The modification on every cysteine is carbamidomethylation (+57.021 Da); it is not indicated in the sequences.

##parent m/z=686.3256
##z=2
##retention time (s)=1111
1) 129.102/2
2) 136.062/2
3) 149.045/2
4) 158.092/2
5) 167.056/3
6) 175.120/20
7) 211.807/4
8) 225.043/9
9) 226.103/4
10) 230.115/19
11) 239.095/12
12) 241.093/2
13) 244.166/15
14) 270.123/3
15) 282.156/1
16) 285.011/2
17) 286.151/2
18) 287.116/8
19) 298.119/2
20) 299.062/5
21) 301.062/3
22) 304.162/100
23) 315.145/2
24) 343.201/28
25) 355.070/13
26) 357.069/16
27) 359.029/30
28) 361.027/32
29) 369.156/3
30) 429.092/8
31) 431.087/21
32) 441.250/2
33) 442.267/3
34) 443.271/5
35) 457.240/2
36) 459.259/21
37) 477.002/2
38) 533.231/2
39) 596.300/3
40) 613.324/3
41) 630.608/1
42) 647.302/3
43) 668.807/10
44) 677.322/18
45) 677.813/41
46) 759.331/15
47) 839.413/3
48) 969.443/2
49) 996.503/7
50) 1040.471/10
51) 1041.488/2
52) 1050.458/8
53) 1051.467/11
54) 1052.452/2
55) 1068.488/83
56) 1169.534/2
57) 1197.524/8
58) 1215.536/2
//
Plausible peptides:
#1 QWAARPENDER: 99%
Molecular formula: C57H86N20O20
Mass error: +2.9 ppm
Intensity explained: 51%
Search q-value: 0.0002
Protein's organism: Brucella abortus
Order not shown by the fragments: Q1-W2, A3-R5, P6-E7, N8-D9
Peak identities: 304.16 is y2 | 1068.49 is b9 | 677.81 is parent-NH3^2 | 175.12 is y1 | 677.32 is parent-H2O^2 | 759.33 is y6 | 1051.47 is b9-NH3 | 1040.47 is y9-NH3 | 1197.52 is b10 | 613.32 is b5 | 596.30 is b5-NH3 | 369.16 is b3-NH3 | 839.41 is b7 | 969.44 is y8-NH3 | 298.12 is b2-NH3 | 533.23 is y4 | 158.09 is y1-NH3 | 286.15 is y2-H2O | 1169.53 is a10 | 315.15 is b2

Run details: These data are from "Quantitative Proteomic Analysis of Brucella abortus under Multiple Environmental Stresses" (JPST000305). Source organism: Brucella abortus. The sample: strain: 104-M; material: cells. Proteins were proteolysed with trypsin. MS instrument: Q Exactive.